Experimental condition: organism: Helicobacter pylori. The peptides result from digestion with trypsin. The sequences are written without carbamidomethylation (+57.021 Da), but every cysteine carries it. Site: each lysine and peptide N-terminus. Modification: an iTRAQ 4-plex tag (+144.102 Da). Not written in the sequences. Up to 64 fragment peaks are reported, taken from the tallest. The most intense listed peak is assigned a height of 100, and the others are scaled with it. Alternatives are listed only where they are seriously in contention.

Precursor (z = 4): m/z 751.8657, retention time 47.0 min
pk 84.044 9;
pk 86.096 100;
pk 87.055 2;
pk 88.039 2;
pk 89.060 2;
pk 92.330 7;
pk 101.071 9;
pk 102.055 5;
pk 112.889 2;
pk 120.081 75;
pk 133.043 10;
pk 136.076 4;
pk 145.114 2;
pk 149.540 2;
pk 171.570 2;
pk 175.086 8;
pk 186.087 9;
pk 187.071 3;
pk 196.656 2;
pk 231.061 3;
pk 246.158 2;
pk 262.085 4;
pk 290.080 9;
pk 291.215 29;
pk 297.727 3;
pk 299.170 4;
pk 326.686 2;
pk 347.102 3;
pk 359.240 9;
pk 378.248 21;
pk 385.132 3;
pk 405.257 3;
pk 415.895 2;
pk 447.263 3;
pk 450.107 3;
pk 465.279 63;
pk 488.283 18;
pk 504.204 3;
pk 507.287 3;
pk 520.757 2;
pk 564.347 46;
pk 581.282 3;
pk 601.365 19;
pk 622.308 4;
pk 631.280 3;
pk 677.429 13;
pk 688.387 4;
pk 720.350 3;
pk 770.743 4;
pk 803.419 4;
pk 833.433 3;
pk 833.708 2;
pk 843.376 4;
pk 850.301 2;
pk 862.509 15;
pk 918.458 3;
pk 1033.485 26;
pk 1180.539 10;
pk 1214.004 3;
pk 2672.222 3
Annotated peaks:
y1	291.215
y2	378.248
y3	465.279
y4	564.347
y5	677.429
y7	862.509
b1	246.158
b2	359.240
b3	488.283
b4	601.365
b5	688.387
b6	803.419
b7	918.458
b8	1033.485
b9	1180.539
y3-H2O	447.263
internal-GQ	186.087
internal-GE	187.071
internal-DD	231.061
internal-CT	262.085
internal-EC	290.080
internal-LGQ	299.170
internal-GEC	347.102
imm E-H2O	84.044
imm L/I	86.096
imm D	88.039
imm Q	101.071
imm E	102.055
imm F	120.081
imm C(cam)	133.043
Peptide call: TIELSDDDFLGECECTLGQIVSSK
How sure: 99%
Next best: none found
PTMs: only the fixed ones | Elemental formula: C121[13C]6H206N30[15N]2O47S2 | Cleavages seen: 15 of 23 | Order taken from the database: L10-L17, G18-Q19